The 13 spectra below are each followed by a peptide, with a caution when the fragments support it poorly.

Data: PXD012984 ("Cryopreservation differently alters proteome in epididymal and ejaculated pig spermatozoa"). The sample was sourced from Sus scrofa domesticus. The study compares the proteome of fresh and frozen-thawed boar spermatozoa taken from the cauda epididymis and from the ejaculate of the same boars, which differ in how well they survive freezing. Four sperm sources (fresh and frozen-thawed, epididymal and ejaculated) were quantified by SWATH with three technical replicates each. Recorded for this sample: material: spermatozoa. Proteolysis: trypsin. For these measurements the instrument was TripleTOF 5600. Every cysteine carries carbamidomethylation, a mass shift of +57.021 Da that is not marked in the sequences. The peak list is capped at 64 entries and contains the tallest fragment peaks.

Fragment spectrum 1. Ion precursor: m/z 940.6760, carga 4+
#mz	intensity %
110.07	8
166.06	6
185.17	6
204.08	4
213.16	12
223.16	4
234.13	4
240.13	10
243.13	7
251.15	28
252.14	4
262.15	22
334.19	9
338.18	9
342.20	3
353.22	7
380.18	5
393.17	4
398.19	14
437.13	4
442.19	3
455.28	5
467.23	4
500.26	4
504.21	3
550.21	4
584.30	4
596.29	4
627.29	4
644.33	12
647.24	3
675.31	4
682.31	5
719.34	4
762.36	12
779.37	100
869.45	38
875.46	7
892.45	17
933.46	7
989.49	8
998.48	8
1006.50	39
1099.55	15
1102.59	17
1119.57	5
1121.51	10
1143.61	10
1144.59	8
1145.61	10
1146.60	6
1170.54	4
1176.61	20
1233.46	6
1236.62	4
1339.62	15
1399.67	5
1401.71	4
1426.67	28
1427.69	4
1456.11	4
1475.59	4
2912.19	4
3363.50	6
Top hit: IHM[Oxidation]PAALVDNLCDDRYNWCYHTEPQPGLDSR
Certainty: 90%
Fragment annotation:
  869.45 y8+
  251.15 b2+
  262.15 y2+
  1099.55 y10+
  398.19 b3+
  644.33 y6+
  1121.51 y28+++
  240.13 internal-PAA
  334.19 b3-CH4SO+
  998.48 y9+
  110.07 imm. H
  353.22 internal-PAAL
  380.18 b3-H2O+
  1399.67 y12+
  223.16 a2+
  467.23 y12+++
  1170.54 y29+++
  1456.11 y23++
  647.24 internal-WCYH

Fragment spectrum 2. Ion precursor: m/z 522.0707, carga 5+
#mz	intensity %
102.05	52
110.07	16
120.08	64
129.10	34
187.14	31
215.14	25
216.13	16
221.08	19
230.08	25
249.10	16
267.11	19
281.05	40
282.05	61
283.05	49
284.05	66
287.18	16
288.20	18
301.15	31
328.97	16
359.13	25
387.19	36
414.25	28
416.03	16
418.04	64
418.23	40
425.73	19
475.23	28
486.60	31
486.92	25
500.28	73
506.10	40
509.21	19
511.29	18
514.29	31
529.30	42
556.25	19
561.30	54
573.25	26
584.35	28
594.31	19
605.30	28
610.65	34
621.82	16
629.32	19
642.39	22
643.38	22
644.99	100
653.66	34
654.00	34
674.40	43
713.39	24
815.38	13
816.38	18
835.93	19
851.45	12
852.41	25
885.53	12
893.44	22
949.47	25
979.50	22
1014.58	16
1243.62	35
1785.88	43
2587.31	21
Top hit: GKDIFIFDGAQHISKPSEAFPSSK
Certainty: 90%
Fragment annotation:
  644.99 y18+++
  120.08 imm. F
  561.30 b5+
  102.05 imm. E
  674.40 b6+
  1785.88 y17+
  418.23 y4+
  301.15 b3+
  475.23 y9++
  949.47 y9+
  852.41 y8+
  893.44 y17++
  835.93 y16++
  110.07 imm. H
  216.13 y2-H2O+

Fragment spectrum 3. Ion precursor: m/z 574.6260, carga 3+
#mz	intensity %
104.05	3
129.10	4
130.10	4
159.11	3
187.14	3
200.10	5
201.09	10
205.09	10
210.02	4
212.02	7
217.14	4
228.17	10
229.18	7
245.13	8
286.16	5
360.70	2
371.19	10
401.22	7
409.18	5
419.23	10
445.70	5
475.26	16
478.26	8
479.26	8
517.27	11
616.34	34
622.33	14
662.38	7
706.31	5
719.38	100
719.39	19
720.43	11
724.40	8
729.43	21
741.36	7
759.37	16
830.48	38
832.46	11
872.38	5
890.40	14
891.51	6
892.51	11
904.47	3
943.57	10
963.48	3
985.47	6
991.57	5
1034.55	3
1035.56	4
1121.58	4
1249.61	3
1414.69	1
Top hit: AQSVSQSAMLPFVSNR
Certainty: 99%
Fragment annotation:
  719.38 y6+
  475.26 y4+
  759.37 b8+
  622.33 y5+
  890.40 b9+
  832.46 y7+
  741.36 b8-H2O+
  985.47 b10-H2O+
  1121.58 y10+
  1249.61 y11+
  104.05 imm. M
  1034.55 y9+

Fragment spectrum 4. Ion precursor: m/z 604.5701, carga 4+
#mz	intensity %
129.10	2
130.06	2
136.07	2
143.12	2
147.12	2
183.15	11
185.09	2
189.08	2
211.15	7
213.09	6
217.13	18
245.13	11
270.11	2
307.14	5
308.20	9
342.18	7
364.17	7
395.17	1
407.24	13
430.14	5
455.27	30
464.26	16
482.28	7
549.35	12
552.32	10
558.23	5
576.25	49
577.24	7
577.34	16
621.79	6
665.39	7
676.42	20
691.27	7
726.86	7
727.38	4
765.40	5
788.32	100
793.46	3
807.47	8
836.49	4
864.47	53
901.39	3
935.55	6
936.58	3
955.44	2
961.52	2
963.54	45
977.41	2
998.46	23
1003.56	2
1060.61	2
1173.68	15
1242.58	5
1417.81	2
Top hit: AVVHGIVMGVPIPFPIPDPDGCK
Certainty: 99%
Fragment annotation:
  788.32 y7+
  864.47 b9+
  576.25 y5+
  963.54 b10+
  455.27 internal-PIPF
  998.46 y9+
  676.42 b7+
  217.13 internal-PF-CO
  464.26 b5+
  577.34 b6+
  1173.68 b12+
  407.24 b4+
  245.13 internal-PF
  552.32 internal-PIPFP
  807.47 b8+
  342.18 internal-PFP
  726.86 y13++
  364.17 y3+
  482.28 b10++
  691.27 y6+
  213.09 internal-PD
  621.79 y11++
  935.55 a10+
  1242.58 y11+
  558.23 y5-H2O+
  307.14 y2+
  129.10 y1-H2O+
  1060.61 b11+
  1417.81 b14+
  143.12 a2+
  147.12 y1+

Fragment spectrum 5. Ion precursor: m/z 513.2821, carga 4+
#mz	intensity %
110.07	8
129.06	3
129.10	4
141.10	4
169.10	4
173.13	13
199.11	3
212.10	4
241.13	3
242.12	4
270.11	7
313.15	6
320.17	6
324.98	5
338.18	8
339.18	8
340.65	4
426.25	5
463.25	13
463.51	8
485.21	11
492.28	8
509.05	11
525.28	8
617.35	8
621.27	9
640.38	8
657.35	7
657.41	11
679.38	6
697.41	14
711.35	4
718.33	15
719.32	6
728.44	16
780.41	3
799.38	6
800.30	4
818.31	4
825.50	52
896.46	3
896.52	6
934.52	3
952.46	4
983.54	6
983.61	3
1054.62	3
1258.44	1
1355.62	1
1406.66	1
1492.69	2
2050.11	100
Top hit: SLHGDKVGTTASAPATRPVGK
Certainty: 90%
Fragment annotation:
  2050.11 precursor+
  825.50 y8+
  728.44 y7+
  173.13 a2+
  463.25 y19++++
  657.41 y6+
  492.28 y10++
  110.07 imm. H
  338.18 b3+
  463.51 y19++++ 13C
  525.28 b11-H2O++
  640.38 y6-NH3+
  657.35 y14++
  320.17 b3-H2O+
  983.54 y10+
  896.52 y9+
  129.10 y1-H2O+
  1054.62 y11+

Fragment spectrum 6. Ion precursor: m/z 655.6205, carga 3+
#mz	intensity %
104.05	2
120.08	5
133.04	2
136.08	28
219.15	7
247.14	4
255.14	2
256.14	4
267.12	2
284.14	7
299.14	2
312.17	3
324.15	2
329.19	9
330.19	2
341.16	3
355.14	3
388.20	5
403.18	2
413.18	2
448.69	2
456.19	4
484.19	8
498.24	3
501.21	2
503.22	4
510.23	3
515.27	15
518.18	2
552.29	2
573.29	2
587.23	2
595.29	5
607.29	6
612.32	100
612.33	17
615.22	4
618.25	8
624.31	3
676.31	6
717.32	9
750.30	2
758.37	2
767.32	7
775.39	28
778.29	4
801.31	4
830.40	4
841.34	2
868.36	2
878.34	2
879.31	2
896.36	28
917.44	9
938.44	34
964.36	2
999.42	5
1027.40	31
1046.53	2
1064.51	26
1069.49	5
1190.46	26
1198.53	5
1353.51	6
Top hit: WPEPPCEMYYPWGPR
Certainty: 85%
Could also be: PWEPPCEMYYPWGPR (10%)
Two adjacent residues could be the other way round.
Fragment annotation (first sequence):
  612.32 y5+
  938.44 y7+
  1027.40 b8+
  136.08 imm. Y
  896.36 b7+
  775.39 y6+
  1190.46 b9+
  515.27 y4+
  329.19 y3+
  484.19 internal-EPPC
  284.14 b2+
  767.32 b6+
  1353.51 b10+
  607.29 b5+
  1069.49 y8+
  595.29 y5-NH3+
  1198.53 y9+
  388.20 y6++
  256.14 a2+
  312.17 y3-NH3+
  510.23 b4+
  341.16 internal-PWG
  498.24 y4-NH3+
  355.14 internal-PPC
  413.18 b3+
  104.05 imm. M
  324.15 internal-PEP
  878.34 b7-H2O+
  133.04 imm. C(cam)

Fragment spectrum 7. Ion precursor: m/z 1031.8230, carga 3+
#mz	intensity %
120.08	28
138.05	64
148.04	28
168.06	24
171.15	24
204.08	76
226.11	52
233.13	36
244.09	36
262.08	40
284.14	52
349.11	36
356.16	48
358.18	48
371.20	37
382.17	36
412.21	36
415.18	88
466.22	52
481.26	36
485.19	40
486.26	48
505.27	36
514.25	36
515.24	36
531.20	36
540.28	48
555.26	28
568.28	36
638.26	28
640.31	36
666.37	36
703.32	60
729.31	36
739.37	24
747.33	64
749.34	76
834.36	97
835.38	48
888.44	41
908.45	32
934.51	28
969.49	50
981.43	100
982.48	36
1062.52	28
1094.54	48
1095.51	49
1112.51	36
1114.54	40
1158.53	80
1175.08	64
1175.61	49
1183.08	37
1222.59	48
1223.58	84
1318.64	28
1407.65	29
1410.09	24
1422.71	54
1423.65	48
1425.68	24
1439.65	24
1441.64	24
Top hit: VVGGM[Oxidation]SAEPGAWPWMVSLQIFMYHNNR
Certainty: 80%
Could also be: VVGGMSAEPGAWPWM[Oxidation]VSLQIFMYHNNR (10%)
Same sequence; the site is what is uncertain.
Fragment annotation (first sequence):
  981.43 y7+
  834.36 y6+
  415.18 internal-PWM
  1158.53 b12+
  747.33 b8+
  703.32 y5+
  1422.71 y11+
  1094.54 y8+
  1222.59 y9+
  1423.65 b14-H2O+
  514.25 internal-PWMV
  729.31 b8-H2O+
  908.45 b11-CH4SO+
  120.08 imm. F
  1318.64 y10-NH3+
  171.15 a2+
  1439.65 y25-NH3++
  1441.64 b14+

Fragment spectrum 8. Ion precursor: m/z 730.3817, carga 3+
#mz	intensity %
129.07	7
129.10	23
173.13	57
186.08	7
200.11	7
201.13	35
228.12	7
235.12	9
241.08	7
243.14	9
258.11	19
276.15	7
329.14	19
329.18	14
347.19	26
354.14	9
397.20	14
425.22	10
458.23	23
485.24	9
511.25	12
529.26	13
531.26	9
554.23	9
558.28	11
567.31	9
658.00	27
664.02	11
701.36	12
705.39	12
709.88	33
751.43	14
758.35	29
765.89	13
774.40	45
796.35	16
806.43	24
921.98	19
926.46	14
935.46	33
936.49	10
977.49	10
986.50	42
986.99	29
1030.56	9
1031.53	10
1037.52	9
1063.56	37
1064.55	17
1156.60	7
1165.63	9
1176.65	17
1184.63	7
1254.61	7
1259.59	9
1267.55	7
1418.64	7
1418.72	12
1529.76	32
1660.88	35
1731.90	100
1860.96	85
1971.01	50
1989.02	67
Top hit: SLQEALENQLKETTEKAEK
Certainty: 99%
Fragment annotation:
  1731.90 y15+
  1860.96 y16+
  1989.02 y17+
  173.13 a2+
  1971.01 y17-H2O+
  774.40 y13++
  986.50 y17-NH3++
  1063.56 y9+
  201.13 b2+
  1660.88 y14+
  709.88 y12++
  935.46 y8+
  1529.76 y13-H2O+
  347.19 y3+
  806.43 y7+
  129.10 y1-H2O+
  458.23 b4+
  329.14 internal-QEA
  921.98 b16++
  258.11 internal-QE
  1176.65 y10+
  329.18 b3+
  765.89 y13-NH3++
  529.26 b5+
  1418.72 y12+
  511.25 b5-H2O+
  701.36 y12-NH3++
  705.39 y6+
  485.24 internal-LENQ

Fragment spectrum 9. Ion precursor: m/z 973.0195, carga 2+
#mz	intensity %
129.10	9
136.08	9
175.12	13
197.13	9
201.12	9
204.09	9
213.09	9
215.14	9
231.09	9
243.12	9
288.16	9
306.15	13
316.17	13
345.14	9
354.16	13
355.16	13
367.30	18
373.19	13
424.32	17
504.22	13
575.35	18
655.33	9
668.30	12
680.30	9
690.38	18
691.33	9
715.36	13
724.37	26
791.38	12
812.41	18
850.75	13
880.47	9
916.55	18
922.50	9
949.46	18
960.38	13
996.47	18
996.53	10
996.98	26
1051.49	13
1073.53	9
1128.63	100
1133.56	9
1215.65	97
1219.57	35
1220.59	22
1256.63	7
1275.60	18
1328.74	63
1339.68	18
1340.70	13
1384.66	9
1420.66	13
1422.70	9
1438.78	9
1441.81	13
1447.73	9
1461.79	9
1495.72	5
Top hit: GMIDSLLSPDLLDSVLTR
Certainty: 90%
Fragment annotation:
  1128.63 y10+
  1215.65 y11+
  1328.74 y12+
  916.55 y8+
  575.35 y5+
  690.38 y6+
  175.12 y1+
  504.22 b5+
  1441.81 y13+

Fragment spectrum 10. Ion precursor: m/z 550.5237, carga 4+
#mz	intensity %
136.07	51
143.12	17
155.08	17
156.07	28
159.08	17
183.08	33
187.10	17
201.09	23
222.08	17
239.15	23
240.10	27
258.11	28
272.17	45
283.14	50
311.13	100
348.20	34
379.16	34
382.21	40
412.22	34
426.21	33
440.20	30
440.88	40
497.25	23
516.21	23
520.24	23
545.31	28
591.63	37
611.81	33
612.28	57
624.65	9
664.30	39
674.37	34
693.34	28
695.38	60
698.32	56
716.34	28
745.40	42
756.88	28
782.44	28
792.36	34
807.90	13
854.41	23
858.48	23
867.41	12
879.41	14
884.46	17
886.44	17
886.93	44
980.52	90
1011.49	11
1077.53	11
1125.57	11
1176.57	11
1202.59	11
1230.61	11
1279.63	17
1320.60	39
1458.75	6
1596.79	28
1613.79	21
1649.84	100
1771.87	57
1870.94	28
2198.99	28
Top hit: EAGAVSATQM[Oxidation]EKPTSPSVQKH
Certainty: 90%
Fragment annotation:
  311.13 b4-H2O+
  980.52 y9+
  695.38 y6+
  1771.87 y16+
  348.20 y6++
  412.22 internal-PSVQ
  183.08 b2-H2O+
  258.11 b3+
  756.88 y13++
  1870.94 y17+
  1596.79 y14-NH3+
  240.10 b3-H2O+
  201.09 b2+
  1613.79 y14+
  886.44 y16++

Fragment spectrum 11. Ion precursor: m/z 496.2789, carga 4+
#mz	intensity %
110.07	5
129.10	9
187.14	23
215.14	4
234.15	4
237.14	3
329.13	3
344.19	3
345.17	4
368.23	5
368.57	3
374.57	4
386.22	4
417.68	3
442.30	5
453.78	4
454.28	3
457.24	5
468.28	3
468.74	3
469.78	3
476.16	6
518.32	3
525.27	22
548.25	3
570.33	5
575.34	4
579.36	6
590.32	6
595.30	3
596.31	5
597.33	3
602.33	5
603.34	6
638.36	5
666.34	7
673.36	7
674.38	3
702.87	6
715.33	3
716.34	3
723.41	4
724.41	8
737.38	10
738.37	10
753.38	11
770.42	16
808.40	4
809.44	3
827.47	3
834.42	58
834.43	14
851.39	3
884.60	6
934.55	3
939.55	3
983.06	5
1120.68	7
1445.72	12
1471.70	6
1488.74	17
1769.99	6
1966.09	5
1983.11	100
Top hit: TLKVHSSGKPIPACM[Oxidation]VLK
Certainty: 90%
Fragment annotation:
  834.42 y7+
  187.14 a2+
  737.38 y6+
  129.10 y1-H2O+
  666.34 y5+
  579.36 b5+
  110.07 imm. H
  442.30 b4+
  215.14 b2+
  469.78 b9++

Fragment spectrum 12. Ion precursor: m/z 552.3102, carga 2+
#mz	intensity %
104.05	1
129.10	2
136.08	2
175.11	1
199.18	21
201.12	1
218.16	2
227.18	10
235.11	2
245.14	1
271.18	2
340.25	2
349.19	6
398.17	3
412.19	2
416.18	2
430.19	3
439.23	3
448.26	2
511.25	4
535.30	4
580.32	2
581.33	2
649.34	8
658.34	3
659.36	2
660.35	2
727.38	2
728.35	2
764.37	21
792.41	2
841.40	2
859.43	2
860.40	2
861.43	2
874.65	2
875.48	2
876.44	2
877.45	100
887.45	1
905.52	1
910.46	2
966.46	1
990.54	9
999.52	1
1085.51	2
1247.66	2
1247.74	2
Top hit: IILDNSVMAK
Certainty: 99%
Fragment annotation:
  877.45 y8+
  764.37 y7+
  199.18 a2+
  227.18 b2+
  990.54 y9+
  649.34 y6+
  349.19 y3+
  535.30 y5+
  430.19 internal-LDNS
  439.23 y8++
  416.18 internal-DNSV
  448.26 y4+
  859.43 y8-H2O+
  129.10 y1-H2O+
  104.05 imm. M
  201.12 y2-NH3+

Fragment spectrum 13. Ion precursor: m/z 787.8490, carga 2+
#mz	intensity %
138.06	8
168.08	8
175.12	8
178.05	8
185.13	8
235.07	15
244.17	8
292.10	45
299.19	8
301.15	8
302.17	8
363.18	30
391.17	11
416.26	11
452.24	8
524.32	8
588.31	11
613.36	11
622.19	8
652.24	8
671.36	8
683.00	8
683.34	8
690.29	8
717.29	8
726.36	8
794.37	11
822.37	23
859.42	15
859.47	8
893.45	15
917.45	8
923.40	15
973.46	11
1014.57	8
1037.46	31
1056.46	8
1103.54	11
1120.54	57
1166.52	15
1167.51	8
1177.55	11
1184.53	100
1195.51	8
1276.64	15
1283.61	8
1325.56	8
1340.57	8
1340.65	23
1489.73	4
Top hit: SM[Oxidation]GVFNTSM[Oxidation]GDLQR
Certainty: 99%
Fragment annotation:
  1184.53 y10+
  292.10 b3+
  1037.46 y9+
  1340.65 y12+
  822.37 y7+
  235.07 b2+
  859.42 y8-CH4SO+
  1166.52 y10-H2O+
  588.31 y5+
  416.26 y3+
  175.12 y1+
  1167.51 y10-NH3+
  1283.61 y11+